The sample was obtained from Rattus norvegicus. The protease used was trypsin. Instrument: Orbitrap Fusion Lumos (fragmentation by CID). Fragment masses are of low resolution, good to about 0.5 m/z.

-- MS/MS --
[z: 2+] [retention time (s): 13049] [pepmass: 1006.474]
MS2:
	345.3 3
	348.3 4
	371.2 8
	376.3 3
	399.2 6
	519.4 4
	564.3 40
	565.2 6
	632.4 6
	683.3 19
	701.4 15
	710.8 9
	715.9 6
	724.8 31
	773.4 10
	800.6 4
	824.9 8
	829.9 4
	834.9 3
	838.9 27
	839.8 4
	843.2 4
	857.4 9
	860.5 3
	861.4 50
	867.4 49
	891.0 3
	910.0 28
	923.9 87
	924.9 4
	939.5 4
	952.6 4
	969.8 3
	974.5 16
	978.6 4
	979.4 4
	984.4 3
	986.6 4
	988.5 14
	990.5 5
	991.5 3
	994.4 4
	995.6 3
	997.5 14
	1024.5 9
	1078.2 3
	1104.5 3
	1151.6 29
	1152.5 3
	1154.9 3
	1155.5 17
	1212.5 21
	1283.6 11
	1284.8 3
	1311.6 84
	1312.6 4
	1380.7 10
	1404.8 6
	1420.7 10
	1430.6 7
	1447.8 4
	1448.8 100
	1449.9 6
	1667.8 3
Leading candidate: [+229.1629]-DSSLGGDYMGVHPMGLF
Probability correct: 99%
PTMs: a TMT 6/10/11-plex tag on the N-terminus
Formula: C86[13C]4H135N20[15N]O27S2
Calculated monoisotopic mass: 2010.9382 Da
Cleavages seen: 13 of 16
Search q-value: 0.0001
Species: Rattus norvegicus
Measured neutral mass: 2010.933 Da
Termini: one end was not made by the enzyme
Order not fixed by the main ion series: G5-D7
Peak assignments: 345.3 b1; 519.4 b3; 564.3 y5; 565.2 y5 13C; 632.4 b4; 683.3 y6-H2O; 701.4 y6; 724.8 b12++; 773.4 b13++; 800.6 y7; 838.9 b14++; 857.4 y8; 861.4 b7; 867.4 b15++; 923.9 b16++; 988.5 y9; 997.5 p-H2O++; 1024.5 b8; 1151.6 y10; 1152.5 y10 13C; 1155.5 b9; 1212.5 b10; 1283.6 a11; 1311.6 b11; 1312.6 b11 13C; 1380.7 y13; 1420.7 a12; 1430.6 b12-H2O; 1448.8 b12; 1449.9 b12 13C; 1667.8 y16